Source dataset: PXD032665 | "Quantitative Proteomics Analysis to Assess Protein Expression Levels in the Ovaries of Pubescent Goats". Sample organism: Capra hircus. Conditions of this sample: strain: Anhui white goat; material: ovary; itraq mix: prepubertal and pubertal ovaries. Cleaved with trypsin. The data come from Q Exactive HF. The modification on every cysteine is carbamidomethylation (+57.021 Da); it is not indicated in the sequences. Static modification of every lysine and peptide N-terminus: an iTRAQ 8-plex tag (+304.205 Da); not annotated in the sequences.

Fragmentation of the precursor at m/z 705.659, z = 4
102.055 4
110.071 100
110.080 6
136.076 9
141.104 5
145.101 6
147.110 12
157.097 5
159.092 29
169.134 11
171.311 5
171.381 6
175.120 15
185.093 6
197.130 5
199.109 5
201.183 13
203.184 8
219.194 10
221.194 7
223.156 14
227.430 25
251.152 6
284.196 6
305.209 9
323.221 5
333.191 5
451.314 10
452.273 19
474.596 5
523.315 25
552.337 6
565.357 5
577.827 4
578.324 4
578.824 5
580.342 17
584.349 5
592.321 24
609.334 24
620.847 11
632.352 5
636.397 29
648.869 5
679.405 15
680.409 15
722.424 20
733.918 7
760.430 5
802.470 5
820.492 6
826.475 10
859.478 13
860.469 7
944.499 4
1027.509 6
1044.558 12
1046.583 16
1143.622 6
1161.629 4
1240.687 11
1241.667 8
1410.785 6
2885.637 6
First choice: FALPSPEHILGLPVGQHIYLSAR [fairly high]
Formula: C125[13C]7H207N34[15N]O33; Calculated mass: 2818.5801 Da; Intensity explained: 60%; Observed mass: 2818.607 Da; Residues whose order the peaks leave open: P4-S5, P6-E7, G15-Q16, Y19-L20, S21-A22
What each peak is: imm E 102.06; imm H 110.07; imm Y 136.08; internal VG 157.10; internal PV-CO 169.13; y1+ 175.12; internal PS 185.09; internal PV 197.13; internal HI-CO 223.16; internal HI 251.15; internal ILG 284.20; y3+ 333.19; b1+ 452.27; b2+ 523.32; b8++ 592.32; y5+ 609.33; y11++ 620.85; internal PVGQHI 632.35; b3+ 636.40; b9++ 648.87; y6+ 722.42; b11++ 733.92; b5-H2O+ 802.47; b5+ 820.49; y7+ 859.48; y9+ 1044.56; b7+ 1046.58; y10+ 1143.62; y11+ 1240.69; y13+ 1410.79